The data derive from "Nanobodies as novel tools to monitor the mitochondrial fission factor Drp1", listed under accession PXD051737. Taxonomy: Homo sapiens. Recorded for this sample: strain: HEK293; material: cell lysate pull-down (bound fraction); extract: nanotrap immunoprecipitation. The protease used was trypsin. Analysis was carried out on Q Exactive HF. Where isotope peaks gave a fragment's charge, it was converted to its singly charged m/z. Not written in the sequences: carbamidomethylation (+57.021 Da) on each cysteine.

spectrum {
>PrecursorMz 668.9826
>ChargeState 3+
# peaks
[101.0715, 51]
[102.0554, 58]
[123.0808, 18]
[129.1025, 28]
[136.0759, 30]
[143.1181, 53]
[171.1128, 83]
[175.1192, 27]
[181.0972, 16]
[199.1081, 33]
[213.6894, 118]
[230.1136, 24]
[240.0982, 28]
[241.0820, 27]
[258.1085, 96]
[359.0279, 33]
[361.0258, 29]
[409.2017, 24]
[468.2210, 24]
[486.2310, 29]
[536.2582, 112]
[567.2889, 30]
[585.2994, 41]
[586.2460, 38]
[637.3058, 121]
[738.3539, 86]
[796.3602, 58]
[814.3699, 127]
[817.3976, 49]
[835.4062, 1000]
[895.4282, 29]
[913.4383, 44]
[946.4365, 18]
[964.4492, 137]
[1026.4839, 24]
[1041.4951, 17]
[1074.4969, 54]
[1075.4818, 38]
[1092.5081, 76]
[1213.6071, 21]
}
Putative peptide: VASGGGGVGDGVQEPTTGNW(+3.99)R (85%)
PTMs: oxidation to kynurenine on W20
Chemical formula: C82H129N27O32
Calculated mass: 2003.9297 Da
Error: -1.9 ppm
Measured neutral mass: 2003.926 Da
Order not fixed by the main ion series: V1-A2, S3-G7, G9-G11, G18-W20
Interpreted peaks:
175.1192: y1+
536.2582: y4+
637.3058: y5+
738.3539: y6+
835.4062: y7+
964.4492: y8+
1092.5081: y9+
171.1128: b2+
486.2310: b7+
585.2994: b8+
814.3699: b11+
913.4383: b12+
1041.4951: b13+
409.2017: y7-H2O++
946.4365: y8-H2O+
1074.4969: y9-H2O+
1075.4818: y9-NH3+
468.2210: b7-H2O+
567.2889: b8-H2O+
796.3602: b11-H2O+
895.4282: b12-H2O+
143.1181: a2+
181.0972: internal-PT-H2O
199.1081: internal-PT
230.1136: internal-QE-CO
240.0982: internal-QE-H2O
258.1085: internal-QE
101.0715: imm Q
102.0554: imm E